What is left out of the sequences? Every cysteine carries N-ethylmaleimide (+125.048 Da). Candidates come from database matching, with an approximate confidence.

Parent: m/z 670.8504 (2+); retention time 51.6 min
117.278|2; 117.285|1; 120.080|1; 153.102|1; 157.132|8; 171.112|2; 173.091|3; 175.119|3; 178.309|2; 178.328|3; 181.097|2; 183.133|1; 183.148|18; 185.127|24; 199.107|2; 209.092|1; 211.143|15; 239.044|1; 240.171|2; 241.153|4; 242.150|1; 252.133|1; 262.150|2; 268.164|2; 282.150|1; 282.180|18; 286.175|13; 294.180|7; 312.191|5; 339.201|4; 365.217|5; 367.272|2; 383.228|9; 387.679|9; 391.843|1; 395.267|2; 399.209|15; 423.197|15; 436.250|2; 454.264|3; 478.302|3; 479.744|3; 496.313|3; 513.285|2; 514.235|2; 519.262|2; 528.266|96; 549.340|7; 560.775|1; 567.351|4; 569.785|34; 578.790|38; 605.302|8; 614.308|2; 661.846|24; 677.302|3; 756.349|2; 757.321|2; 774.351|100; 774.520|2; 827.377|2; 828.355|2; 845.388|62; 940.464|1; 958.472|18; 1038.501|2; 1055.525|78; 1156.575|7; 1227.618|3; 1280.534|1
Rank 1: IATPIAPYDHSR
How sure: near certain, 99%
Chemical formula: C60H93N17O18
Calculated mass: 1339.6884 Da
Precursor mass error: -1.6 ppm
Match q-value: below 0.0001
Observed mass: 1339.686 Da
Order not fixed by the main ion series: none
Labelled peaks: a2 = 157.132, int. TP-CO = 171.112, int. AT = 173.091, y1 = 175.119, int. TP-H2O = 181.097, int. PI-CO = 183.148, b2 = 185.127, int. TP = 199.107, int. PI = 211.143, y2 = 262.150, b3-H2O = 268.164, int. PIA = 282.180, b3 = 286.175, int. TPI-H2O = 294.180, int. TPI = 312.191, b4-H2O = 365.217, b4 = 383.228, y6++ = 387.679, y3 = 399.209, y7++ = 423.197, b5-H2O = 478.302, y8++ = 479.744, b5 = 496.313, y4 = 514.235, y9-H2O++ = 519.262, y9++ = 528.266, b6-H2O = 549.340, b6 = 567.351, y10-H2O++ = 569.785, y10++ = 578.790, y11-H2O++ = 605.302, y11++ = 614.308, parent-H2O++ = 661.846, y5 = 677.302, y6-NH3 = 757.321, y6 = 774.351, y7-H2O = 827.377, y7-NH3 = 828.355, y7 = 845.388, y8-H2O = 940.464, y8 = 958.472, y9-NH3 = 1038.501, y9 = 1055.525, y10 = 1156.575, y11 = 1227.618

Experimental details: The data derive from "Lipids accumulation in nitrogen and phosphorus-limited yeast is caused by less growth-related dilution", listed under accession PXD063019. The study covers Yarrowia lipolytica and Rhodotorula toruloides. Recorded for this sample: strain: IFO0880; material: cells; method: label-free data-dependent acquisition, Orbitrap Fusion Lumos. Proteins were digested with trypsin. Fragmentation | HCD.